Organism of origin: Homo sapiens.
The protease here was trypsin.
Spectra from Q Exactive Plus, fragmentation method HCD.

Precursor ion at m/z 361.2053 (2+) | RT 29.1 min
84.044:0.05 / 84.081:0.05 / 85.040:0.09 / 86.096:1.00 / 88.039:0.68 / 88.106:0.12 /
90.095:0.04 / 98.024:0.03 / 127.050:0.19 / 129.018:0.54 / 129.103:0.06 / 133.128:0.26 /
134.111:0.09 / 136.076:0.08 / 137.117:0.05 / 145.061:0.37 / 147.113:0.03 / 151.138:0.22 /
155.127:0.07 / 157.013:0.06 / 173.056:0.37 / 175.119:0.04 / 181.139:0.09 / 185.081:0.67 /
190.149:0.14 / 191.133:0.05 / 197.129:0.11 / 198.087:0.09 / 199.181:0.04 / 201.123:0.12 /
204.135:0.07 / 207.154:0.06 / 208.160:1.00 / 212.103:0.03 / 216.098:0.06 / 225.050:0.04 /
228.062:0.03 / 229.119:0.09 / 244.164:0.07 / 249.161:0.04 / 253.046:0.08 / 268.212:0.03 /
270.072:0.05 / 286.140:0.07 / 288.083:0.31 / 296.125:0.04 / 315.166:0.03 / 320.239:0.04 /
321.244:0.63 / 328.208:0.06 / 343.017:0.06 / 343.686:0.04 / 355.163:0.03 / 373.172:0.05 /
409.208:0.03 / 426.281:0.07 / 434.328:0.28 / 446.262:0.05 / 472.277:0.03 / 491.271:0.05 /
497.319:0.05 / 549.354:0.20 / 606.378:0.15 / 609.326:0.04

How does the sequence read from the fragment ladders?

Charge 2+ and m/z 361.2053 put the neutral mass of the precursor at 720.396 Da.

The y series goes from the C-terminus, and its starting value is water plus a proton (19.018):
y1 151.138: +132.120 = K(+4.03)
y2 208.160: +57.022 = G
y3 321.244: +113.084 = L/I
y4 434.328: +113.084 = L/I
y5 549.354: +115.026 = D
y6 606.378: +57.024 = G
From: last y ion; to: whole peptide (MH+); difference: 115.03 = D

b ions read from the N-terminal end; the starting point is a proton (1.007):
b2 173.056: +172.049 = possibly D + G
b3 288.083: +115.027 = D

The matched peptide reads DGDILGK[Label:2H(4)] and has a calculated mass of 720.396 Da. These steps cannot tell L from I.

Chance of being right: 0.99
Fragment annotation: 86.10 -> imm L/I, 88.04 -> a(1), 133.13 -> y(1)-18, 134.11 -> y(1)-17, 145.06 -> a(2), 151.14 -> y(1), 173.06 -> b(2), 190.15 -> y(2)-18, 191.13 -> y(2)-17, 201.12 -> internal-DI-28, 208.16 -> y(2), 229.12 -> internal-DI, 270.07 -> b(3)-18, 286.14 -> internal-GDI, 288.08 -> b(3), 321.24 -> y(3), 434.33 -> y(4), 549.35 -> y(5), 606.38 -> y(6)